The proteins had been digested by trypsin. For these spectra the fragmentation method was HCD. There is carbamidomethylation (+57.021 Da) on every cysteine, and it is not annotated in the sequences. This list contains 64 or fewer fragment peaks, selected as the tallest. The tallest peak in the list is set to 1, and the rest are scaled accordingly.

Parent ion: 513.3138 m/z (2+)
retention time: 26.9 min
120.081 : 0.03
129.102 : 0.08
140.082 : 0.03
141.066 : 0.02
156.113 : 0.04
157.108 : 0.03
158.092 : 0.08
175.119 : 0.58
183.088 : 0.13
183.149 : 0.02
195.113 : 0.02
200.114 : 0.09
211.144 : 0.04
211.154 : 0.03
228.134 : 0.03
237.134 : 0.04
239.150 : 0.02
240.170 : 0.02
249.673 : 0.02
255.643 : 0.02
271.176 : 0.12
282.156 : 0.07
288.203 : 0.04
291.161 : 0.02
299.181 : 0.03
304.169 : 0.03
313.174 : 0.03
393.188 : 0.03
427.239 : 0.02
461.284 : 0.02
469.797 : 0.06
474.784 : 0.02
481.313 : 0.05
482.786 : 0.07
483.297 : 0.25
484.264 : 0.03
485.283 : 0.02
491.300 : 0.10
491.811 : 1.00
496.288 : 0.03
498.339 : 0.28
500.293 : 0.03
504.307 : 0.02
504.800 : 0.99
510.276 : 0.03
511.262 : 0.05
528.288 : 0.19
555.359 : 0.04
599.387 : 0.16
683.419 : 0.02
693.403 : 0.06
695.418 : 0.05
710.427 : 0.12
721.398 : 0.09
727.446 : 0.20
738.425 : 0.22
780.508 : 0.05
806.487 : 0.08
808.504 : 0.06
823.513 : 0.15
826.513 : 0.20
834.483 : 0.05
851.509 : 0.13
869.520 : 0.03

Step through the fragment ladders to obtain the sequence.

The neutral mass of the precursor (m/z 513.3138, 2+) is 1024.613 Da.

y ions: C-terminus first, starting mass water plus a proton (19.018):
y1 175.119: +156.101 = R
y2 288.203: +113.084 = L/I
y4 498.339: +210.136 = perhaps L/I + P (order unknown)
y5 599.387: +101.048 = T
y6 727.446: +128.059 = Q
y7 826.513: +99.067 = V
Last y ion to MH+: 199.11 = perhaps A + Q (order unknown)

Here is the b series, read from the N-terminus and starting from a proton (1.007):
b ion 200.114: +199.107 = perhaps A + Q (order unknown)
b ion 299.181: +99.067 = V
b ion 427.239: +128.058 = Q
b ion 528.288: +101.049 = T
b ion 738.425: +210.137 = perhaps L/I + P (order unknown)
b ion 851.509: +113.084 = L/I
Final b -> MH+ less water: 156.10 = R

Putting the steps together: <gap 199.107>VQT<gap 210.137>LR. This is not a full sequence. I and L are not distinguished.

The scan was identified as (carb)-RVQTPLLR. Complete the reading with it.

(carb)-R weighs 199.107, for the gap of 199.107.
PL weighs 210.137, for the gap of 210.137.
Peptide mass: 1024.614 Da (calculated).

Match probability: 99%
Assignments: p-NH3^2+ at 504.800 | y_1 at 175.119 | y_4 at 498.339 | b_6 at 738.425 | y_7 at 826.513 | y_6 at 727.446 | b_4 at 528.288 | y_5 at 599.387 | a_7 at 823.513 | b_7 at 851.509 | a_6 at 710.427 | y_2-NH3 at 271.176 | b_6-NH3 at 721.398 | b_1 at 200.114 | y_1-NH3 at 158.092 | b_2-NH3 at 282.156 | y_7-H2O at 808.504 | b_4-NH3 at 511.262 | y_4-NH3 at 481.313 | b_7-NH3 at 834.483 | y_2 at 288.203 | internal PL at 211.144 | b_4-H2O at 510.276 | y_1-H2O at 157.108 | b_2 at 299.181 | internal VQ at 228.134 | b_5^2+ at 313.174 | b_5-H2O^2+ at 304.169 | a_4 at 500.293 | p-H2O^2+ at 504.307 | y_4^2+ at 249.673 | b_3 at 427.239 | b_4-H2O^2+ at 255.643 | internal PL-CO at 183.149